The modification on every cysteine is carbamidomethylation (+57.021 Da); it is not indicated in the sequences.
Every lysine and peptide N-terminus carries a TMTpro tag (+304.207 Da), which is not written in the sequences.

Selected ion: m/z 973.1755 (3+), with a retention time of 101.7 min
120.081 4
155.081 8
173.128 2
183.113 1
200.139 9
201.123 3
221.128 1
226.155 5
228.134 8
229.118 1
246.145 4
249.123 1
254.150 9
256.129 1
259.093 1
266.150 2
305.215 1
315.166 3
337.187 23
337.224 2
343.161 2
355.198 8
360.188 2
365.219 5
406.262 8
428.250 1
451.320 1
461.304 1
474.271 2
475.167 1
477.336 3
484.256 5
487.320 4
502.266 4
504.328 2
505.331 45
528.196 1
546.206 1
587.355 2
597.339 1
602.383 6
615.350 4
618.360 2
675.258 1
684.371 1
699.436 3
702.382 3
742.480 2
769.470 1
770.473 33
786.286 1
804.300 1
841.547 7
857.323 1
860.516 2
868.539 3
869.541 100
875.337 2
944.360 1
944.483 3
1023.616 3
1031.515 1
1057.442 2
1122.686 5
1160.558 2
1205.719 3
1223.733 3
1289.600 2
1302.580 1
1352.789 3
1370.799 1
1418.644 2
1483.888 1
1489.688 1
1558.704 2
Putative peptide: TVPPAVPGVTFLSGGQSEEEASLNLN - 50%; alternatively TVPPAVPGVTFLSGGQSEEEASINLN - 50%
Ions assigned for the leading candidate: 246.145 = y2 | 360.188 = y3 | 406.262 = b1 | 505.331 = b2 | 602.383 = b3 | 699.436 = b4 | 770.473 = b5 | 869.541 = b6 | 1023.616 = b8 | 1122.686 = b9 | 1223.733 = b10 | 1370.799 = b11 | 1483.888 = b12 | 228.134 = y2-H2O | 229.118 = y2-NH3 | 343.161 = y3-NH3 | 487.320 = b2-H2O | 1205.719 = b10-H2O | 1352.789 = b11-H2O | 477.336 = a2 | 742.480 = a5 | 841.547 = a6 | 155.081 = int(PG) | 173.128 = int(VT-CO) | 183.113 = int(VT-H2O) | 201.123 = int(VT) | 221.128 = int(TF-CO) | 249.123 = int(TF) | 254.150 = int(VPG) | 259.093 = int(EE) | 266.150 = int(PPA) | 315.166 = int(SLN) | 355.198 = int(PGVT) | 365.219 = int(VPPA) | 428.250 = int(SLNL) | 475.167 = int(SEEE) | 502.266 = int(PGVTF) | 615.350 = int(PGVTFL) | 120.081 = imm. F | 305.215 = tag ion

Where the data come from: Sample source (organism): Rattus norvegicus. Sample conditions: material: hippocampus; time: aged (70 weeks old at start); tmt mix: ethanol gavage and water gavage rats; fraction: 2. The peptides come from proteins digested with trypsin. Spectrometer: Q Exactive HF.